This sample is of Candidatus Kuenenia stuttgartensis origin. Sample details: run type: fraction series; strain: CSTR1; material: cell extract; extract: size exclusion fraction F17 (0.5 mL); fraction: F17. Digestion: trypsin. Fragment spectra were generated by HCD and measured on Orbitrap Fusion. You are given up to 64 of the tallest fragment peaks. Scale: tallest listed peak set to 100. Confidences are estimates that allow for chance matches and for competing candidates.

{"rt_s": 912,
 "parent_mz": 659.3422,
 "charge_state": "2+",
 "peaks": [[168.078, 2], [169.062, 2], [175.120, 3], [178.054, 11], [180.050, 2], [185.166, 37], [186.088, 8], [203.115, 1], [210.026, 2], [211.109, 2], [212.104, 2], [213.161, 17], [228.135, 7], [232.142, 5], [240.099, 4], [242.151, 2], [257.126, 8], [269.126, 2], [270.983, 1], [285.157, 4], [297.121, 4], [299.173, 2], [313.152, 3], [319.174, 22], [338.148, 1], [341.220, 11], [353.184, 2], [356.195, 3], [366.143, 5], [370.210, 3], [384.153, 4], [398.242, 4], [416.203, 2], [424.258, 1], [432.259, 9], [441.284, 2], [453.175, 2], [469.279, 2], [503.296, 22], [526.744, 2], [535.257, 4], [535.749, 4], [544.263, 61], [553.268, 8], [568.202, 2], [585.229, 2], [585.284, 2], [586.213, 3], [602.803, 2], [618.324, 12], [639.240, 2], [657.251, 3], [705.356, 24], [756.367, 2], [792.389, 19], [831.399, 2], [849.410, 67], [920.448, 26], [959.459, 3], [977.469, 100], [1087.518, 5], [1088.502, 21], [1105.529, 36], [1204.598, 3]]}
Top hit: IVQGAGSSDAISGR
Estimated confidence: near certain
Competing matches: nothing close
Molecular formula: C53H92N18O21
Calculated mass: 1316.6684 Da
Precursor error: +1.1 ppm
Share of listed intensity explained: 87%
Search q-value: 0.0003
Assignments: 175.120 = y1, 185.166 = a2, 186.088 = int(QG), 213.161 = b2, 228.135 = int(VQ), 232.142 = y2, 257.126 = int(QGA), 285.157 = int(VQG), 319.174 = y3, 341.220 = b3, 353.184 = y7++, 356.195 = int(VQGA), 398.242 = b4, 416.203 = y9-H2O++, 432.259 = y4, 441.284 = a5, 469.279 = b5, 503.296 = y5, 544.263 = y12-H2O++, 553.268 = y12++, 602.803 = y13++, 618.324 = y6, 705.356 = y7, 792.389 = y8, 831.399 = y9-H2O, 849.410 = y9, 920.448 = y10, 959.459 = y11-H2O, 977.469 = y11, 1087.518 = y12-H2O, 1088.502 = y12-NH3, 1105.529 = y12, 1204.598 = y13